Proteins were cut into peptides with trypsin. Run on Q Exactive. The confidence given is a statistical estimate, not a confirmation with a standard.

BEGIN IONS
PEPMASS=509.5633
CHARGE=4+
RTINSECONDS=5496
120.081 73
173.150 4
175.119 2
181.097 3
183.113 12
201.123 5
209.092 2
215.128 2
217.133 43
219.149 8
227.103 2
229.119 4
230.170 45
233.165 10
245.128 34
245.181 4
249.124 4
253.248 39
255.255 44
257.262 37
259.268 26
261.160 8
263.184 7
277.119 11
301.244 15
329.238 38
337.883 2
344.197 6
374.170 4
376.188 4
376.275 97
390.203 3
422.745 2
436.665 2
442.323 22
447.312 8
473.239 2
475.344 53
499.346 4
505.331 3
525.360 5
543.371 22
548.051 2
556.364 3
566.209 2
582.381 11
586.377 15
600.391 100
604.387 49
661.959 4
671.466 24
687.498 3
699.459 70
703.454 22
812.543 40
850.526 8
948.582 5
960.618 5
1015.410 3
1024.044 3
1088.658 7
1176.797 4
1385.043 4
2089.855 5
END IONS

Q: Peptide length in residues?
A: 14 residues long.

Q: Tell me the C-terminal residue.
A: Lysine, symbol K.

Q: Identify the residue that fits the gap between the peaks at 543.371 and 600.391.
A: Gap: 57.020 | Match: glycine (G) | Residue mass: 57.021

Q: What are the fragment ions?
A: F immonium = 120.08 | int VE-CO = 201.12 | int EP-H2O = 209.09 | int PF-CO = 217.13 | int EP = 227.10 | int VE = 229.12 | whole tag = 230.17 | int LF-CO = 233.17 | int PF = 245.13 | int FE-CO = 249.12 | int LF = 261.16 | int FE = 277.12 | a1 = 301.24 | b1 = 329.24 | int PFV = 344.20 | int FEP = 374.17 | int FVE = 376.19 | y1 = 376.28 | int LFE = 390.20 | b2 = 442.32 | int EPFV = 473.24 | y2 = 475.34 | b3-H2O = 525.36 | b3 = 543.37 | b4-H2O = 582.38 | y3-H2O = 586.38 | b4 = 600.39 | y3 = 604.39 | a5 = 671.47 | b5 = 699.46 | y4 = 703.45 | b6 = 812.54 | y5 = 850.53 | b8 = 1088.66

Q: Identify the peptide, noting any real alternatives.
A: {"(+229.16)-VLTGVLFEPFVEVK(+229.16)": "99%"}

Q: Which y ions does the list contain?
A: y1, y2, y3, y4 and y5.

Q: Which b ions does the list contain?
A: b1, b2, b3, b4, b5, b6 and b8.

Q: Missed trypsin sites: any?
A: No missed sites.

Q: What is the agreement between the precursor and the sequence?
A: The theoretical value, m/z 509.5616, yields a relative error of +3.4 ppm.